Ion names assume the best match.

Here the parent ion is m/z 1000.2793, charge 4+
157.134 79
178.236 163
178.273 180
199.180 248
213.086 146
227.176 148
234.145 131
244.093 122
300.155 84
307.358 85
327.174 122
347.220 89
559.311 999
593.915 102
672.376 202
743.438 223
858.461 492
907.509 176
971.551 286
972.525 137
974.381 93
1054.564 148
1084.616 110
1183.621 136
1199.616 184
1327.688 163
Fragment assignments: 199.180 is a2; 213.086 is internal PD; 227.176 is b2; 234.145 is y2; 244.093 is internal QD; 300.155 is internal AID; 559.311 is y5; 743.438 is y7; 858.461 is y8; 971.551 is y9; 1084.616 is y10; 1199.616 is y22++; 1327.688 is y12
Ranking: {"ILGTGGTIASKAIDSSQTAGYHVDLTIQDLLDAIPDISK": "60%"}
Precursor neutral mass: 3997.088 Da

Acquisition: Recorded for this sample: organism: Saccharomyces cerevisiae. Proteins were proteolysed with trypsin. Fragmentation type: HCD.